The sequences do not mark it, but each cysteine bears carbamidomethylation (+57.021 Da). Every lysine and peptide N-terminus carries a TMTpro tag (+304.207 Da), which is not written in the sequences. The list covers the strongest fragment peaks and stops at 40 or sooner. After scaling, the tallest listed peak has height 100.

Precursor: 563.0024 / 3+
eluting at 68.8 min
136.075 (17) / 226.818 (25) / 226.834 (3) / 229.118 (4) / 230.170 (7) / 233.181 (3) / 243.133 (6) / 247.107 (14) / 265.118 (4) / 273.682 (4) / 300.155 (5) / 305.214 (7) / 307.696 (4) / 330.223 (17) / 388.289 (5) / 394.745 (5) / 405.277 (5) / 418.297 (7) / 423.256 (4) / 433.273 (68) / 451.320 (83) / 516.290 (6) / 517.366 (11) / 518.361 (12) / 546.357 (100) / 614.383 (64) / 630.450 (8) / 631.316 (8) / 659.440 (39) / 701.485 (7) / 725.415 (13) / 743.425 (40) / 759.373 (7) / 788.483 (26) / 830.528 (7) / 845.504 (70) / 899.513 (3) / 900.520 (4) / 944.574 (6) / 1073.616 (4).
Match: QILEGVEYK
Match confidence: confident, 99%
Molecular formula: C65[13C]14H129N13[15N]4O22
Calculated monoisotopic mass: 1685.9849 Da
Precursor mass error: +0.3 ppm
Intensity explained: 79%
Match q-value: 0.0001
Assignments: [(451.320, "y1"), (614.383, "y2"), (307.696, "y2²⁺"), (743.425, "y3"), (899.513, "y5"), (433.273, "b1"), (546.357, "b2"), (659.440, "b3"), (788.483, "b4"), (845.504, "b5"), (944.574, "b6"), (1073.616, "b7"), (725.415, "y3-H2O"), (405.277, "a1"), (518.361, "a2"), (229.118, "VE internal"), (243.133, "LE internal"), (300.155, "LEG internal"), (136.075, "Imm-Y"), (305.214, "whole tag"), (900.520, "y5 13C")]

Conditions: The enzyme used for digestion was trypsin. Run on Orbitrap Fusion Lumos.